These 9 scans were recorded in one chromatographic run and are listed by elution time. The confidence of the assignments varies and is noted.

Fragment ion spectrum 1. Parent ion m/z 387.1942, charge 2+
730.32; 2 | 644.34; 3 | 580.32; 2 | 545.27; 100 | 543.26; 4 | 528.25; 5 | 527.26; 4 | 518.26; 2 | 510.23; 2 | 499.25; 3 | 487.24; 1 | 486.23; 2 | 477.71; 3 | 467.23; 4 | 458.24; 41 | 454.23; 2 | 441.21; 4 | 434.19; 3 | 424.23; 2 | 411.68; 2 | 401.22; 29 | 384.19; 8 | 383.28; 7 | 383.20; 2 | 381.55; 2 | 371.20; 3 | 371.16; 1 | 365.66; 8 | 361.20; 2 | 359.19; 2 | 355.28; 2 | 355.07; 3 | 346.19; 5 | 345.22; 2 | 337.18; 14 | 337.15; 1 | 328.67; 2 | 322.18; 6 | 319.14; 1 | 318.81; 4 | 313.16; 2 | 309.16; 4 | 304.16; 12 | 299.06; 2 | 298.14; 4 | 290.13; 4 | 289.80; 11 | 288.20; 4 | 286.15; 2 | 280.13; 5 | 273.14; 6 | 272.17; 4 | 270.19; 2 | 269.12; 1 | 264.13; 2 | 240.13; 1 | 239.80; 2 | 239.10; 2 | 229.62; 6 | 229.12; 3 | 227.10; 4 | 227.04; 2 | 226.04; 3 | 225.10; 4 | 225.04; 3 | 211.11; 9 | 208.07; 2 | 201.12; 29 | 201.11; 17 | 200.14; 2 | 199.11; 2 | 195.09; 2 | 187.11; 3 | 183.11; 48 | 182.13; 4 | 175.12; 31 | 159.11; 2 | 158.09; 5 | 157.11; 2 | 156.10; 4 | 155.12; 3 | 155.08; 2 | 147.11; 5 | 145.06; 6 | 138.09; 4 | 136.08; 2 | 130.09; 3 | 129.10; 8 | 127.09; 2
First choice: VESGEPR
Confidence in the match: 90%
Competing matches: EVSGEPR [10%]
Modified residues: none
Share of listed intensity explained: 52%
From protein: Protein zwilch homolog (ZWILCH, Q9H900)
Annotated peaks, taking the likeliest candidate: 175.12: y_1 | 272.17: y_2 | 401.22: y_3 | 458.24: y_4 | 229.62: y_4^2+ | 545.27: y_5 | 273.14: y_5^2+ | 229.12: b_2 | 157.11: y_1-H2O | 158.09: y_1-NH3 | 383.20: y_3-H2O | 384.19: y_3-NH3 | 441.21: y_4-NH3 | 527.26: y_5-H2O | 528.25: y_5-NH3 | 264.13: y_5-H2O^2+ | 211.11: b_2-H2O | 298.14: b_3-H2O | 201.12: a_2 | 145.06: internal-SG | 199.11: internal-EP-CO | 227.10: internal-EP | 371.16: internal-SGEP

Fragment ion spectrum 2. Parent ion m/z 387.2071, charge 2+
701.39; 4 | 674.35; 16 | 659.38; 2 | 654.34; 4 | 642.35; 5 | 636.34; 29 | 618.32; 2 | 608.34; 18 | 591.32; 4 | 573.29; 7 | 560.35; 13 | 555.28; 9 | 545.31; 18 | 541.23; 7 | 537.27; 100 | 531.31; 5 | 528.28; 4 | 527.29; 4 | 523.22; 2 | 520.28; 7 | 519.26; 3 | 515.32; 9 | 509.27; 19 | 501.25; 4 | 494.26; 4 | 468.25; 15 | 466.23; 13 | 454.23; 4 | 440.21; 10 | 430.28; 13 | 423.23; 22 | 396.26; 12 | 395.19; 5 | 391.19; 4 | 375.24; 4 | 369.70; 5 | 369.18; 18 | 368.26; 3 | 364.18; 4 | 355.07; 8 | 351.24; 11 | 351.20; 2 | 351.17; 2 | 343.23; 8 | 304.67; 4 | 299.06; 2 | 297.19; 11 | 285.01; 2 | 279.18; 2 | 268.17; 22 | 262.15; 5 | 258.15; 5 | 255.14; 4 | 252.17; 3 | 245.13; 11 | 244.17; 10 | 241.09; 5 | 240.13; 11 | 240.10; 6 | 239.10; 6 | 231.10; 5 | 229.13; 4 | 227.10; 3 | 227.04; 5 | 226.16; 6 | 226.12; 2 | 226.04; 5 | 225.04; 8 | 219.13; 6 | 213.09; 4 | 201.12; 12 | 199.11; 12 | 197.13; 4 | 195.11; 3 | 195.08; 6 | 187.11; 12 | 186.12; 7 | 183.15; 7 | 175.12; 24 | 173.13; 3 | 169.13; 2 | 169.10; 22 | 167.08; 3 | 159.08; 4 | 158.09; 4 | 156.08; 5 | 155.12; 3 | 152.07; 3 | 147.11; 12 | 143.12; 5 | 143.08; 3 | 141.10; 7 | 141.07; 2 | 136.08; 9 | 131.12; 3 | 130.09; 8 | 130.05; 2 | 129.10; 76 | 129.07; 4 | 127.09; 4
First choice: EEKPAVT
Confidence in the match: 75%
Annotated peaks: 219.13: y_2 | 515.32: y_5 | 555.28: b_5 | 654.34: b_6 | 201.12: y_2-H2O | 241.09: b_2-H2O | 369.18: b_3-H2O | 466.23: b_4-H2O | 537.27: b_5-H2O | 636.34: b_6-H2O | 231.10: a_2 | 268.17: internal-PAV | 297.19: internal-KPA | 396.26: internal-KPAV

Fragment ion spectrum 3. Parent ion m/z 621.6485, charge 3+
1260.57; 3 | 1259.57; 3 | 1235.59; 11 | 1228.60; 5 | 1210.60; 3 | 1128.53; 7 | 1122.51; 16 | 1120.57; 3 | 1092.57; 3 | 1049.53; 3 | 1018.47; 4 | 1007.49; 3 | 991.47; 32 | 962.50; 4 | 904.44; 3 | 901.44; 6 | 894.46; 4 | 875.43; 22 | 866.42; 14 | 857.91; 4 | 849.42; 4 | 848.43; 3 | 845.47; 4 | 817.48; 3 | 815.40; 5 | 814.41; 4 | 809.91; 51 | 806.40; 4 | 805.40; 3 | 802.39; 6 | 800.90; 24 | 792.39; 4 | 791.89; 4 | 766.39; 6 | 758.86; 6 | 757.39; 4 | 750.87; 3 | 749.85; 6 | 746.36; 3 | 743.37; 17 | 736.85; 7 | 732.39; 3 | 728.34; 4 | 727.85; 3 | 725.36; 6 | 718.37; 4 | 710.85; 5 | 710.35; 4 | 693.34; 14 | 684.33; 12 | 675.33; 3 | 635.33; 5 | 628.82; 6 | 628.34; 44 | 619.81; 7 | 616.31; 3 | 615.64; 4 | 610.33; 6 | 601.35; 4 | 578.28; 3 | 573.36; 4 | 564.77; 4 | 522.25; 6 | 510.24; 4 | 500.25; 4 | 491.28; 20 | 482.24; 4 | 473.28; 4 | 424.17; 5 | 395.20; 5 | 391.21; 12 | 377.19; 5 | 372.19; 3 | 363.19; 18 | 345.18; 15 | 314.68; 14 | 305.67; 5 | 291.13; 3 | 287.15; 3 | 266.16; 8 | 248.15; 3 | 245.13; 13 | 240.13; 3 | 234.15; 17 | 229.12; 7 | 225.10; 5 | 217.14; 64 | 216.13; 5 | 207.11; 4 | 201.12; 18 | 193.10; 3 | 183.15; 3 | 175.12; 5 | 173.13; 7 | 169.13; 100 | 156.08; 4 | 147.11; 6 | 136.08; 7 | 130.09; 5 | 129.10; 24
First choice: LMSFRPIKM[Dioxidation]DAQEHK
Confidence in the match: 90%
Modified residues: dioxidation on M9
Share of listed intensity explained: 33%
From protein: Beta-crystallin B1 (CRYBB1, P53674)
Annotated peaks: 147.11: y_1 | 207.11: y_3^2+ | 1018.47: y_8 | 1228.60: y_10 | 766.39: y_12^2+ | 809.91: y_13^2+ | 875.43: y_14^2+ | 245.13: b_2 | 635.33: b_5 | 732.39: b_6 | 845.47: b_7 | 129.10: y_1-H2O | 130.09: y_1-NH3 | 266.16: y_2-H2O | 395.20: y_3-H2O | 1210.60: y_10-H2O | 757.39: y_12-H2O^2+ | 800.90: y_13-H2O^2+ | 866.42: y_14-H2O^2+ | 217.14: a_2 | 817.48: a_7 | 615.64: prec-H2O^3+ | 391.21: internal-SFR | 522.25: internal-MSFR

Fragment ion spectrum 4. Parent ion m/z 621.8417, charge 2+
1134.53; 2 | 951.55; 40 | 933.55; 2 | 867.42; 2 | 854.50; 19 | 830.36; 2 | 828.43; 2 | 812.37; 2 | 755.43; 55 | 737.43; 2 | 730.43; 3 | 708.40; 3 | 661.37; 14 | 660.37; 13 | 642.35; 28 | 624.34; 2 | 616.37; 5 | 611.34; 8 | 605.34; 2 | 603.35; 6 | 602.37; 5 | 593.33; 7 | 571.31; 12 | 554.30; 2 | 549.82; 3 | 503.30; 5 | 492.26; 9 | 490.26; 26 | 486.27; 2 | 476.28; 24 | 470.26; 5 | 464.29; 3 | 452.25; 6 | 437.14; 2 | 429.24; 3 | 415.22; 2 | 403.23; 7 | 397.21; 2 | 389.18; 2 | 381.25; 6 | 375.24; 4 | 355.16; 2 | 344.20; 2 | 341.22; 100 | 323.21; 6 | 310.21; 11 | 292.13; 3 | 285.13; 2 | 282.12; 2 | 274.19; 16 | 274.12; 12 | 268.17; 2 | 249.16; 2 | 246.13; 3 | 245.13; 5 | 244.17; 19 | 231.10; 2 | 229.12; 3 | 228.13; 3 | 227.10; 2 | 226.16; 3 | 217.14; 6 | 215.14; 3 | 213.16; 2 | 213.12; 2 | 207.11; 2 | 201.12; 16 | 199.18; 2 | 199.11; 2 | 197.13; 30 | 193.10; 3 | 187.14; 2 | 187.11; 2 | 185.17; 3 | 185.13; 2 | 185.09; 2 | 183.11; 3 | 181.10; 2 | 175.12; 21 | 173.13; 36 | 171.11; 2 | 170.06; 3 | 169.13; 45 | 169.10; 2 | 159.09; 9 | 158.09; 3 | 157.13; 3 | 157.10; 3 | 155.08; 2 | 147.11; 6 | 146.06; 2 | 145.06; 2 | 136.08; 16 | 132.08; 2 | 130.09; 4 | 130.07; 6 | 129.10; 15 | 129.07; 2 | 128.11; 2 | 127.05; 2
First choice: GSFPVLATEPPK
Confidence in the match: 99%
Modified residues: none
Share of listed intensity explained: 62%
From protein: Beta-crystallin B1 (CRYBB1, P53674)
Annotated peaks: 147.11: y_1 | 244.17: y_2 | 341.22: y_3 | 470.26: y_4 | 571.31: y_5 | 642.35: y_6 | 755.43: y_7 | 854.50: y_8 | 951.55: y_9 | 476.28: y_9^2+ | 549.82: y_10^2+ | 593.33: y_11^2+ | 145.06: b_2 | 292.13: b_3 | 389.18: b_4 | 129.10: y_1-H2O | 130.09: y_1-NH3 | 226.16: y_2-H2O | 323.21: y_3-H2O | 452.25: y_4-H2O | 624.34: y_6-H2O | 737.43: y_7-H2O | 933.55: y_9-H2O | 127.05: b_2-H2O | 274.12: b_3-H2O | 157.13: internal-LA-CO | 169.13: internal-PV-CO | 185.13: internal-LA | 185.17: internal-VL-CO | 197.13: internal-PV | 199.11: internal-EP-CO | 213.16: internal-VL | 217.14: internal-FP-CO | 227.10: internal-EP | 231.10: internal-TE | 245.13: internal-FP | 310.21: internal-PVL | 344.20: internal-FPV | 381.25: internal-PVLA | 415.22: internal-LATE | 611.34: internal-PVLATE

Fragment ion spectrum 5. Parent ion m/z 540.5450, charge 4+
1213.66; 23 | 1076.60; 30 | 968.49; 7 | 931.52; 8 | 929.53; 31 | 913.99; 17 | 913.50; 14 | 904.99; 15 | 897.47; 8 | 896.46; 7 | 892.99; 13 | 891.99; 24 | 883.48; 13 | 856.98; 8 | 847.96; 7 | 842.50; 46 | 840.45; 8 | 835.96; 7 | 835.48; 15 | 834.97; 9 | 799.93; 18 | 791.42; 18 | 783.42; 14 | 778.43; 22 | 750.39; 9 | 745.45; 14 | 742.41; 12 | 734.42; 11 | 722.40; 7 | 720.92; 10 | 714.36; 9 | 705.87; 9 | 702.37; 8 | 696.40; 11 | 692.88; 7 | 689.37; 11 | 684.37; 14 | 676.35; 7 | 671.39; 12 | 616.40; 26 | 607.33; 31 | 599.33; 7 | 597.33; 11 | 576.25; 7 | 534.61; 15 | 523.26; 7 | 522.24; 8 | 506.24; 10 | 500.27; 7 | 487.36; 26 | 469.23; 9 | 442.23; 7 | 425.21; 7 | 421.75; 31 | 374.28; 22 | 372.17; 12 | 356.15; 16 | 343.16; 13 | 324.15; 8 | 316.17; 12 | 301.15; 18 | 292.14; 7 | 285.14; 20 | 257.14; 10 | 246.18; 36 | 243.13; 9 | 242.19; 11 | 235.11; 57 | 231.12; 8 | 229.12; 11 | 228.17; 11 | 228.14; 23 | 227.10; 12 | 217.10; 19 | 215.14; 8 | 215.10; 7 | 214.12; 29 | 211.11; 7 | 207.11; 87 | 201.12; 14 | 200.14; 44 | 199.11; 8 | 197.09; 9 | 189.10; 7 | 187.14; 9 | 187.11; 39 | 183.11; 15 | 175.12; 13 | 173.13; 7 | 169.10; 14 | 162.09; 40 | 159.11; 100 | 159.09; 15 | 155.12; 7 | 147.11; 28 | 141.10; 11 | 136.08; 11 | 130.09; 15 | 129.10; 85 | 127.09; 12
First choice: FSVNLDVK[Carbamyl]HFSPEELKVK
Confidence in the match: 80%
Annotated peaks: 147.11: y_1 | 246.18: y_2 | 374.28: y_3 | 487.36: y_4 | 616.40: y_5 | 745.45: y_6 | 842.50: y_7 | 421.75: y_7^2+ | 929.53: y_8 | 1076.60: y_9 | 1213.66: y_10 | 607.33: y_10^2+ | 692.88: y_11^2+ | 742.41: y_12^2+ | 799.93: y_13^2+ | 913.50: y_15^2+ | 235.11: b_2 | 129.10: y_1-H2O | 130.09: y_1-NH3 | 228.17: y_2-H2O | 684.37: y_11-NH3^2+ | 791.42: y_13-NH3^2+ | 847.96: y_14-NH3^2+ | 904.99: y_15-NH3^2+ | 217.10: b_2-H2O | 316.17: b_3-H2O | 207.11: a_2 | 301.15: internal-SVN | 343.16: internal-NLD | 356.15: internal-PEE | 372.17: internal-HFS | 442.23: internal-VNLD | 469.23: internal-PEEL | 500.27: internal-EELK | 523.26: internal-DVK[Carbamyl]H | 696.40: internal-PEELKV | 913.99: y_15^2+ isotope

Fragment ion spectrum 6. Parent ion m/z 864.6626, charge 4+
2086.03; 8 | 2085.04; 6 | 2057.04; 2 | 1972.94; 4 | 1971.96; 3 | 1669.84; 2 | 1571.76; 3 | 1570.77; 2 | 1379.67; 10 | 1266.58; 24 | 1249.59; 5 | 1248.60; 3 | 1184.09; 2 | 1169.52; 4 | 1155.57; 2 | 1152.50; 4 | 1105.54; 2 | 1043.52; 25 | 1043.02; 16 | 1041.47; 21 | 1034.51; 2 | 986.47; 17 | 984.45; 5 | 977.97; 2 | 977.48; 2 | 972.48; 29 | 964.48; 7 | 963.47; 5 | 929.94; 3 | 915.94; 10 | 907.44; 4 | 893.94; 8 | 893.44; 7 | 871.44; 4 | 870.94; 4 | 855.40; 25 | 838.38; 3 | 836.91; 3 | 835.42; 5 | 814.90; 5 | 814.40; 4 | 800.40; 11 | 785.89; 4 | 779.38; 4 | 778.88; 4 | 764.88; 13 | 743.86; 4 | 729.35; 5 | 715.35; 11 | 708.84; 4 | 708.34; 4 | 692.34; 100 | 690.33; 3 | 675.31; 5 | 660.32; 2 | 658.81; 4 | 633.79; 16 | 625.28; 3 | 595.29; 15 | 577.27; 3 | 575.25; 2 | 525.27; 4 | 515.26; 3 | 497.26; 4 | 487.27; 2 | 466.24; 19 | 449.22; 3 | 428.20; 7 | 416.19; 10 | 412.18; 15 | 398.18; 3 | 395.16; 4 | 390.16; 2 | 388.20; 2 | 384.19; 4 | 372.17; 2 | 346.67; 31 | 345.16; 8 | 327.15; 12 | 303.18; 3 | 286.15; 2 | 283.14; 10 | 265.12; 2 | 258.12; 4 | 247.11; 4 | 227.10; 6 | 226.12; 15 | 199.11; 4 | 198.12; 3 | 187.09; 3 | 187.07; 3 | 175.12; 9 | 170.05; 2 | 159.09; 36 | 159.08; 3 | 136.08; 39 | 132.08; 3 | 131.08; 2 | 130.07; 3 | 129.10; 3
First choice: GGTWAVYERPNFAGYMYILPQGEYPEYQR
Confidence in the match: 90%
Modified residues: none
Share of listed intensity explained: 60%
From protein: Gamma-crystallin S (CRYGS, P22914)
Annotated peaks: 175.12: y_1 | 303.18: y_2 | 466.24: y_3 | 595.29: y_4 | 692.34: y_5 | 346.67: y_5^2+ | 855.40: y_6 | 428.20: y_6^2+ | 984.45: y_7 | 1041.47: y_8 | 1169.52: y_9 | 1266.58: y_10 | 633.79: y_10^2+ | 1379.67: y_11 | 690.33: y_11^2+ | 286.15: y_2-NH3 | 449.22: y_3-NH3 | 577.27: y_4-H2O | 675.31: y_5-NH3 | 838.38: y_6-NH3 | 1152.50: y_9-NH3 | 625.28: y_10-NH3^2+ | 131.08: internal-GT-CO | 159.08: internal-GT | 187.07: internal-GE | 198.12: internal-PQ-CO | 199.11: internal-PE-CO | 226.12: internal-PQ | 227.10: internal-PE | 258.12: internal-WA | 283.14: internal-PQG | 327.15: internal-GTW-H2O | 345.16: internal-GTW | 412.18: internal-PQGE | 416.19: internal-GTWA | 575.25: internal-PQGEY | 136.08: imm Y | 159.09: imm W

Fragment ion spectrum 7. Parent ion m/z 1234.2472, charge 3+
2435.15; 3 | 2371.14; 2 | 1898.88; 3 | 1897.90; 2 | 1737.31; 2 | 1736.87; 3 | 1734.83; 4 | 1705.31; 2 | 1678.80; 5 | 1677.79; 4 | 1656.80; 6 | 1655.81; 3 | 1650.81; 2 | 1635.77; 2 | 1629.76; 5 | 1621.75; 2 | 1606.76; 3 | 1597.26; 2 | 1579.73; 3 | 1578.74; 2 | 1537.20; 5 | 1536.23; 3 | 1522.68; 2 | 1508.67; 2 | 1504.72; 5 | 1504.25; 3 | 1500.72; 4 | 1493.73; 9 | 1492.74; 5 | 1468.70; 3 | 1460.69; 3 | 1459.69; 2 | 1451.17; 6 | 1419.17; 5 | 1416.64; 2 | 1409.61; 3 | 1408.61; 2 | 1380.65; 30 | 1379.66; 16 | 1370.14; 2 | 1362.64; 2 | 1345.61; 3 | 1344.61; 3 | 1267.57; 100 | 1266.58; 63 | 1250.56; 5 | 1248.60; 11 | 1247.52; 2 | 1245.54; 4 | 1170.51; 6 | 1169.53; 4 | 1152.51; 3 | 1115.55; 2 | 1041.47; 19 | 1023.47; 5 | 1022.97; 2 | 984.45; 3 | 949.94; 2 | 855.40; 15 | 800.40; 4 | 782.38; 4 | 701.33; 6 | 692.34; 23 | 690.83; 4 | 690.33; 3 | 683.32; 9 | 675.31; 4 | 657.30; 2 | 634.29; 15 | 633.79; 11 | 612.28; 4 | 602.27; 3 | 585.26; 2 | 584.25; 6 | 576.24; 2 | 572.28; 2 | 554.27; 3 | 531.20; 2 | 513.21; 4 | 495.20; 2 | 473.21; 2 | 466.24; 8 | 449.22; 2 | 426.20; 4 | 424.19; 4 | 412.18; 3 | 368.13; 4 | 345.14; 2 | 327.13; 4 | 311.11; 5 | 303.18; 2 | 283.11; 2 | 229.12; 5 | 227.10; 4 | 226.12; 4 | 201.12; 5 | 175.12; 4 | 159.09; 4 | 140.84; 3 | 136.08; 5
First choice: VEGGTWAVYERPNFAGYM[Oxidation]YILPQ[Deamidated]GEYPEYQR
Confidence in the match: 40%
Competing matches: VEGGTWAVYERPN[Deamidated]FAGYM[Oxidation]YILPQGEYPEYQR [30%]
Annotated peaks, taking the likeliest candidate: 175.12: y_1 | 303.18: y_2 | 466.24: y_3 | 692.34: y_5 | 855.40: y_6 | 984.45: y_7 | 1041.47: y_8 | 1170.51: y_9 | 1267.57: y_10 | 634.29: y_10^2+ | 1380.65: y_11 | 690.83: y_11^2+ | 1493.73: y_12 | 1656.80: y_13 | 1451.17: y_23^2+ | 1500.72: y_24^2+ | 1536.23: y_25^2+ | 229.12: b_2 | 701.33: b_7 | 800.40: b_8 | 1248.60: b_11 | 1459.69: b_13 | 1606.76: b_14 | 1677.79: b_15 | 1734.83: b_16 | 1897.90: b_17 | 1022.97: b_18^2+ | 449.22: y_3-NH3 | 675.31: y_5-NH3 | 1023.47: y_8-H2O | 1152.51: y_9-H2O | 1250.56: y_10-NH3 | 1362.64: y_11-H2O | 1169.53: y_19-H2O^2+ | 2435.15: y_20-H2O | 1419.17: y_23-CH4SO^2+ | 1468.70: y_24-CH4SO^2+ | 426.20: b_5-H2O | 612.28: b_6-H2O | 683.32: b_7-H2O | 782.38: b_8-H2O | 201.12: a_2 | 227.10: internal-PQ[Deamidated] | 283.11: internal-YM[Oxidation]-CO | 311.11: internal-YM[Oxidation] | 345.14: internal-EGGT | 368.13: internal-GYM[Oxidation] | 424.19: internal-M[Oxidation]YI | 136.08: imm Y | 159.09: imm W | 1460.69: b_13 isotope | 1678.80: b_15 isotope

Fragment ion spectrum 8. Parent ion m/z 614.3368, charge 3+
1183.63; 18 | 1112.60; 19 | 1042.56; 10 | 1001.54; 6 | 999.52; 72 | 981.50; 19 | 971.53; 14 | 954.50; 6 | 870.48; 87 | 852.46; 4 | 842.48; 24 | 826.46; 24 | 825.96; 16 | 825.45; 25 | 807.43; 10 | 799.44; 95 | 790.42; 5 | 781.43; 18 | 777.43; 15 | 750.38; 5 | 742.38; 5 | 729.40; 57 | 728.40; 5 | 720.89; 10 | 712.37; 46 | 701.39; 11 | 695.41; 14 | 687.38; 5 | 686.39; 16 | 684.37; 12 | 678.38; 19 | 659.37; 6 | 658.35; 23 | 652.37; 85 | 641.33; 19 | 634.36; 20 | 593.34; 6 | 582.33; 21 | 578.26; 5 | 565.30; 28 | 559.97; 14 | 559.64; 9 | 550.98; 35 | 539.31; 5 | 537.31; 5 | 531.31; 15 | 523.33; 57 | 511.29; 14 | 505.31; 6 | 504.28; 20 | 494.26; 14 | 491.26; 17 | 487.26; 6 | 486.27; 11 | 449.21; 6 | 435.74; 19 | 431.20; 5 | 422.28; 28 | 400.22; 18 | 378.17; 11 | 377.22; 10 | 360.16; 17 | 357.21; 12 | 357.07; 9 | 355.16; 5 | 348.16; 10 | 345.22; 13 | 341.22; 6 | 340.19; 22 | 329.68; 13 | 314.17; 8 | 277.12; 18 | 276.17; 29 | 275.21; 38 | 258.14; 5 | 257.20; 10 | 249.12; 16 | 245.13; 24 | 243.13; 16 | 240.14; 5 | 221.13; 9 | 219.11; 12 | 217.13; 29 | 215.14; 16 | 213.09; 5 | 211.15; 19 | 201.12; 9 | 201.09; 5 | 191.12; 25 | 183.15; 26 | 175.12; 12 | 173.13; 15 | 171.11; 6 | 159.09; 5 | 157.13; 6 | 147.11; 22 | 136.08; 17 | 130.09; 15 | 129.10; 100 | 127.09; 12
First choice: [Carbamyl]-FPLEKALEAFETFKK
Confidence in the match: 90%
Modified residues: carbamylation on the N-terminus
Share of listed intensity explained: 74%
From protein: Sorbitol dehydrogenase (SORD, Q00796)
Annotated peaks: 147.11: y_1 | 275.21: y_2 | 422.28: y_3 | 523.33: y_4 | 652.37: y_5 | 799.44: y_6 | 400.22: y_6^2+ | 870.48: y_7 | 435.74: y_7^2+ | 999.52: y_8 | 1112.60: y_9 | 1183.63: y_10 | 720.89: y_12^2+ | 777.43: y_13^2+ | 825.96: y_14^2+ | 550.98: y_14^3+ | 658.35: b_5 | 329.68: b_5^2+ | 729.40: b_6 | 842.48: b_7 | 971.53: b_8 | 1042.56: b_9 | 129.10: y_1-H2O | 130.09: y_1-NH3 | 257.20: y_2-H2O | 505.31: y_4-H2O | 634.36: y_5-H2O | 781.43: y_6-H2O | 852.46: y_7-H2O | 981.50: y_8-H2O | 491.26: y_8-H2O^2+ | 641.33: b_5-NH3 | 712.37: b_6-NH3 | 825.45: b_7-NH3 | 954.50: b_8-NH3 | 183.15: internal-PL-CO | 191.12: internal-AF-CO | 201.09: internal-EA | 211.15: internal-PL | 215.14: internal-LE-CO | 219.11: internal-AF | 221.13: internal-TF-CO | 240.14: internal-EK-H2O | 243.13: internal-LE | 249.12: internal-TF | 258.14: internal-EK | 276.17: internal-FK | 277.12: internal-FE | 314.17: internal-ALE | 340.19: internal-PLE | 348.16: internal-EAF | 360.16: internal-FET-H2O | 377.22: internal-TFK | 378.17: internal-FET | 449.21: internal-AFET | 826.46: y_14^2+ isotope

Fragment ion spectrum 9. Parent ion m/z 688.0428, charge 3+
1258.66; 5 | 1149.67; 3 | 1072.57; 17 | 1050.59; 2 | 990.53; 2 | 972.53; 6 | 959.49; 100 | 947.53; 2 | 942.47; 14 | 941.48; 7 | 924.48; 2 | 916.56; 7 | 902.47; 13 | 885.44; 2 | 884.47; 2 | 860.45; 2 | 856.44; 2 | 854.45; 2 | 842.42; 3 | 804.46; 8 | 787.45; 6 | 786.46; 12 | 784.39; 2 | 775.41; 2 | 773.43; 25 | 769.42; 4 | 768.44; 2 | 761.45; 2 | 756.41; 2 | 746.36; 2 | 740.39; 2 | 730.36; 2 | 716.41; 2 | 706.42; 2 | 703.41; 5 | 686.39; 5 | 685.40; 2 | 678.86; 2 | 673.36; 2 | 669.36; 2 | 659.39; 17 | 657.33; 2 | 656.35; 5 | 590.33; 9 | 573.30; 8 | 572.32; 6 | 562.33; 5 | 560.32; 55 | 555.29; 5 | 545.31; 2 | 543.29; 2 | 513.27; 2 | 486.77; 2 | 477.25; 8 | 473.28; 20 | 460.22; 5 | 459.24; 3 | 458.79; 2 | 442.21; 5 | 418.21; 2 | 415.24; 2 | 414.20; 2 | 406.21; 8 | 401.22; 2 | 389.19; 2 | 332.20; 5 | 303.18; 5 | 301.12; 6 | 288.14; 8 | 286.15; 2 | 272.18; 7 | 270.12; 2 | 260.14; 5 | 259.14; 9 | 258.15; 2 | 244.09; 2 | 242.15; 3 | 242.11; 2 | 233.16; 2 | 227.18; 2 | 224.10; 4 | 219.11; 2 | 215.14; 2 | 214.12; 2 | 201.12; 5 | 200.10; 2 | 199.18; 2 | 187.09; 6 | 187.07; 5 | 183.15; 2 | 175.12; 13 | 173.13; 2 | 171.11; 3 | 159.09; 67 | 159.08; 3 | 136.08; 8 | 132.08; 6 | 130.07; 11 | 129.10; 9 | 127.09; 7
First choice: SK[Carbamyl]FALITWIGENVSGLQR
Confidence in the match: 80%
Competing matches: [Carbamyl]-SKFALITWIGENVSGLQR [10%]
From protein: Coactosin-like protein (COTL1, Q14019)
Annotated peaks, taking the likeliest candidate: 175.12: y_1 | 303.18: y_2 | 473.28: y_4 | 560.32: y_5 | 659.39: y_6 | 773.43: y_7 | 902.47: y_8 | 959.49: y_9 | 1072.57: y_10 | 1258.66: y_11 | 259.14: b_2 | 406.21: b_3 | 477.25: b_4 | 590.33: b_5 | 703.41: b_6 | 804.46: b_7 | 990.53: b_8 | 286.15: y_2-NH3 | 543.29: y_5-NH3 | 756.41: y_7-NH3 | 884.47: y_8-H2O | 885.44: y_8-NH3 | 941.48: y_9-H2O | 942.47: y_9-NH3 | 242.11: b_2-NH3 | 389.19: b_3-NH3 | 459.24: b_4-H2O | 460.22: b_4-NH3 | 572.32: b_5-H2O | 573.30: b_5-NH3 | 685.40: b_6-H2O | 686.39: b_6-NH3 | 786.46: b_7-H2O | 787.45: b_7-NH3 | 972.53: b_8-H2O | 486.77: b_8-H2O^2+ | 159.08: internal-GE-CO | 171.11: internal-IG | 187.07: internal-GE | 199.18: internal-LI-CO | 214.12: internal-NV | 215.14: internal-IT | 219.11: internal-FA | 227.18: internal-LI | 242.15: internal-LQ | 244.09: internal-EN | 258.15: internal-SGL | 260.14: internal-TW-CO | 270.12: internal-TW-H2O | 288.14: internal-TW | 301.12: internal-GEN | 332.20: internal-FAL | 401.22: internal-ITW | 414.20: internal-IGEN | 159.09: imm W

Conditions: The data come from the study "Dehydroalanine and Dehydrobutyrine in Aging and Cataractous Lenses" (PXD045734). The biological material was derived from Homo sapiens. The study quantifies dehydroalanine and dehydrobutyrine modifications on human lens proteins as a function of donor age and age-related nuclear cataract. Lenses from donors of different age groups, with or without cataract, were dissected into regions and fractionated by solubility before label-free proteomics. Recorded for this sample: material: lens fiber cells; extract: urea-insoluble fraction; lens region: outer nucleus. The protease here was trypsin. MS instrument: Q Exactive | fragmentation: HCD.